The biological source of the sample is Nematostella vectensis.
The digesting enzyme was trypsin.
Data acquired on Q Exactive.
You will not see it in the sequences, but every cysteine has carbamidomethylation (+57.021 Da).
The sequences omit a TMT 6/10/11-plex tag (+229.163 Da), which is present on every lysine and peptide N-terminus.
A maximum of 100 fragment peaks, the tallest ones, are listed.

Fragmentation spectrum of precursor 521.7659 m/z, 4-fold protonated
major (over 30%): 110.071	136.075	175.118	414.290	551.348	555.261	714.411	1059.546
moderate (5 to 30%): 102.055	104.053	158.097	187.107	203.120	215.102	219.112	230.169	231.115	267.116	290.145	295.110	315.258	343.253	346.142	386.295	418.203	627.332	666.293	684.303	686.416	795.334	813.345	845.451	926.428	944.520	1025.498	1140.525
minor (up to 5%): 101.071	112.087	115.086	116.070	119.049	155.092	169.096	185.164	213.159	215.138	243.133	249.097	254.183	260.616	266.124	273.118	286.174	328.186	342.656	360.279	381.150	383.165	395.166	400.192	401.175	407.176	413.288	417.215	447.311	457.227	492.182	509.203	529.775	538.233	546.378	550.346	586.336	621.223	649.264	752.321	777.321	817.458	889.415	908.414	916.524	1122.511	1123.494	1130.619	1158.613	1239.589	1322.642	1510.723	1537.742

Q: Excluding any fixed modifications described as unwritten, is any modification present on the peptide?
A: None.

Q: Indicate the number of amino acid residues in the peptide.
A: Its length is 15 residues.

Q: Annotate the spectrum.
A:
y1 +R 175.118
y2 +D 290.145
y3 +Q 418.203
y4 +H 555.261
y5 +E 684.303
y5++ 342.656
y6 +E 813.345
y6++ 407.176
y7 +L 926.428
y8 +V 1025.498
y9 +D 1140.525
y10 +V 1239.589
b1 +L 343.253
b2 +A 414.290
b3 +H 551.348
b4 +Y 714.411
b5 +M 845.451
b6 +V 944.520
b7 +D 1059.546
b8 +V 1158.613
y2-NH3 273.118
y3-H2O 400.192
y3-NH3 401.175
y4-NH3 538.233
y5-H2O 666.293
y6-H2O 795.334
y7-H2O 908.414
y9-H2O 1122.511
y9-NH3 1123.494
a1 315.258
a2 386.295
a4 686.416
a5 817.458
a6 916.524
a8 1130.619
internal VL-CO 185.164
internal VD-CO 187.107
internal MV-CO 203.120
internal VL 213.159
internal VD 215.102
internal LE-CO 215.138
internal MV 231.115
internal LE 243.133
internal HQ 266.124
internal YM-CO 267.116
internal YM 295.110
internal DVL 328.186
internal MVD 346.142
internal HQD 381.150
internal EHQ 395.166
internal DVLE 457.227
internal YMVD 509.203
imm. Q 101.071
imm. E 102.055
imm. M 104.053
imm. H 110.071
imm. R-NH3 112.087
imm. Y 136.075
cleaved tag 230.169

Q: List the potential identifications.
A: LAHYMVDVLEEHQDR 0.99

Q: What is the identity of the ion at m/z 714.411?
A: m/z 714.411 is identified as b4, representing the first 4 residues (LAHY), charge 1+.

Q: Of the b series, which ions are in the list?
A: b1, b2, b3, b4, b5, b6, b7 and b8.

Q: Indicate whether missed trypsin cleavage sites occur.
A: Zero missed sites.